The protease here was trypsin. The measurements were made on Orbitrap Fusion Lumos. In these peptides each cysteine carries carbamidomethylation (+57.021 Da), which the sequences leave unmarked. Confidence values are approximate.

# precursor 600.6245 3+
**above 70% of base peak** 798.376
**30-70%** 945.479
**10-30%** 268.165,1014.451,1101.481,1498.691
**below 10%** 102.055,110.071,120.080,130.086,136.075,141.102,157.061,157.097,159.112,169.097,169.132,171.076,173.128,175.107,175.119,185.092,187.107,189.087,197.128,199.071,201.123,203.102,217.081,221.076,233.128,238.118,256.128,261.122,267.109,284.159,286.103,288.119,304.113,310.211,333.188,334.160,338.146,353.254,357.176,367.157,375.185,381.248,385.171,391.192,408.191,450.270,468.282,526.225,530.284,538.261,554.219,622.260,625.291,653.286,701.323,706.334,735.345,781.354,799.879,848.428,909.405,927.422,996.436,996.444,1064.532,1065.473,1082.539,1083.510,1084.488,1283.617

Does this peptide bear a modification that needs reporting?
Negative.

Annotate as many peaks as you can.
imm(E) 102.055, imm(H) 110.071, a2 175.107, y1 175.119, b2-H2O 185.092, b2 203.102, b3-H2O 284.159, int(SEA) 288.119, y3 333.188, int(AEH) 338.146, y5 622.260, y12++ 706.334, y6 735.345, y7 848.428, y8 945.479, y9-H2O 1064.532, y9 1082.539, y13 1498.691

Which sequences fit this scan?
TTVSEAEHPLLCEGTR
Match confidence: secure

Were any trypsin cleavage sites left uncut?
Zero.

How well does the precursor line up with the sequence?
From the calculated m/z, 600.6246, an error of -0.2 ppm follows.